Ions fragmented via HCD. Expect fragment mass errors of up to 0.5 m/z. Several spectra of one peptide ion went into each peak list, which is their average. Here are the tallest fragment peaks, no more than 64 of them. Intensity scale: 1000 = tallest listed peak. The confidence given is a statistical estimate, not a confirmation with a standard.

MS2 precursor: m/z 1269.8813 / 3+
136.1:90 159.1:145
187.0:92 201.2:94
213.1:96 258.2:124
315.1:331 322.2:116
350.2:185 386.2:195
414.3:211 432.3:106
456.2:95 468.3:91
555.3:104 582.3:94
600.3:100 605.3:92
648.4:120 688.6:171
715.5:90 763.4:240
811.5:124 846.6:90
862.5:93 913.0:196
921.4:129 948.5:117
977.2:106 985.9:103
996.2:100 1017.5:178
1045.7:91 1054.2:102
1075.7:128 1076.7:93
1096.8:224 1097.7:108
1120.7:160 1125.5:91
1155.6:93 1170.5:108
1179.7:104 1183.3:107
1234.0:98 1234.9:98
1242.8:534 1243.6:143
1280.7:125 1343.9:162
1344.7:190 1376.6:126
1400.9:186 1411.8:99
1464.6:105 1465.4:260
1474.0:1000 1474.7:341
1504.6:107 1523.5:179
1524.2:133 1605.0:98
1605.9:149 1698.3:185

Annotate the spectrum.
1474.0 -> y(25)++; 1242.8 -> y(21)++; 315.1 -> b(4); 763.4 -> b(7); 414.3 -> b(5); 1344.7 -> b(24)++; 1523.5 -> y(26)++; 1017.5 -> y(17)++; 1343.9 -> y(23)++; 1120.7 -> y(9); 159.1 -> imm W; 258.2 -> b(3); 811.5 -> y(6); 648.4 -> y(5); 948.5 -> y(7); 1183.3 -> b(21)++; 600.3 -> b(6); 1605.0 -> y(27)++; 582.3 -> b(6)-H2O; 862.5 -> b(8); 187.0 -> b(2); 1125.5 -> b(20)++; 136.1 -> imm Y

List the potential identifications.
DAAGVWYVPYSDGYDDGFDRDAHDATHYMEQIK [99%]

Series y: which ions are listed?
y5, y6, y7, y9, y17, y21, y23, y25, y26 and y27.

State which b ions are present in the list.
b2, b3, b4, b5, b6, b7, b8, b20, b21 and b24.

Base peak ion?
That peak, m/z 1474.0, is y(25)++: the last 25 residues (PYSDGYDDGFDRDAHDATHYMEQIK), charge 2+.